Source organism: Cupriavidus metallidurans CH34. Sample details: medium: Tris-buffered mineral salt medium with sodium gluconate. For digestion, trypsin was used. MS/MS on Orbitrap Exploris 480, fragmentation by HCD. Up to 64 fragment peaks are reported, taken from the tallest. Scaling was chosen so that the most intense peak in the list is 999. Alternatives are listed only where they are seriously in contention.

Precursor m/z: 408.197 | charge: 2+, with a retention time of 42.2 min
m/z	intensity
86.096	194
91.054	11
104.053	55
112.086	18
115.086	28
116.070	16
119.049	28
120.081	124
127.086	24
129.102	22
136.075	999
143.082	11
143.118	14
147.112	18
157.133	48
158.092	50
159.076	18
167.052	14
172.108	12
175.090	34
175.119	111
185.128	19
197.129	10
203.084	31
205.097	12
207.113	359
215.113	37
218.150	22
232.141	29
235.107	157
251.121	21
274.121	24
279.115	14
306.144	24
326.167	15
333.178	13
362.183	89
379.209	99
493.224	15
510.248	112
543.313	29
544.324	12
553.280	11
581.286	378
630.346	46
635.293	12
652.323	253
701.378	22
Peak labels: 175.119 (y1); 232.141 (y2); 379.209 (y3); 510.248 (y4); 581.286 (y5); 652.323 (y6); 235.107 (b2); 306.144 (b3); 158.092 (y1-NH3); 215.113 (y2-NH3); 362.183 (y3-NH3); 493.224 (y4-NH3); 635.293 (y6-NH3); 207.113 (a2); 115.086 (int AA-CO); 143.082 (int AA); 175.090 (int AM-CO); 203.084 (int AM); 205.097 (int FG); 251.121 (int MF-CO); 274.121 (int AAM); 279.115 (int MF); 104.053 (immonium M); 112.086 (immonium R-NH3); 120.081 (immonium F); 136.075 (immonium Y)
Proposed peptides:
#1 YAAMFGR - 0.99
Modifications: none | Elemental formula: C37H54N10O9S | Monoisotopic mass: 814.3796 Da | Bonds covered: 6 of 6 | Source protein: Thiamine monophosphate synthase (thiE, Q1LS24) | Taxon: Cupriavidus metallidurans | Observed mass: 814.379 Da